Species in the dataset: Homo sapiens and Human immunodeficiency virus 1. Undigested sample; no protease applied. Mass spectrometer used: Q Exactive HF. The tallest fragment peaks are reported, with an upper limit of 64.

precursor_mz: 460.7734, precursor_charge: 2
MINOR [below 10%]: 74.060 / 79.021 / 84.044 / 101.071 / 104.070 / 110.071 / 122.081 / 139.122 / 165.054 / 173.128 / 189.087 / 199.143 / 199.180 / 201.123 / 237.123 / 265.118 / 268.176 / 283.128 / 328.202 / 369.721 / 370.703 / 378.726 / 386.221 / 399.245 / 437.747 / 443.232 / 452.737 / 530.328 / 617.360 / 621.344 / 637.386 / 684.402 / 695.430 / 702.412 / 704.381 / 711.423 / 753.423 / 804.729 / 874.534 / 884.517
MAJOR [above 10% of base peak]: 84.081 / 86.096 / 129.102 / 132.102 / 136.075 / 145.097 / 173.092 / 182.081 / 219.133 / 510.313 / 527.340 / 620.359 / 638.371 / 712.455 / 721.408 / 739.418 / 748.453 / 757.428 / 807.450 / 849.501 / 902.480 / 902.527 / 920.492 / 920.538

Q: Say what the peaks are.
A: 74.060 = imm. T, 84.081 = imm. K-NH3, 86.096 = imm. L/I, 132.102 = y1, 145.097 = a2, 173.092 = b2, 201.123 = y2-H2O, 219.133 = y2, 386.221 = b8-H2O 2+, 620.359 = y6, 684.402 = b7-H2O, 702.412 = b7, 748.453 = y7, 849.501 = y8, 920.538 = precursor

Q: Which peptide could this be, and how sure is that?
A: ATKKATTSL, 98%

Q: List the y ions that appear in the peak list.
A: y1, y2, y6, y7 and y8.

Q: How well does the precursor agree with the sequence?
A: m/z calculated: 460.7742. Resulting error: -1.7 ppm.

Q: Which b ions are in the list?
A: b2 and b7.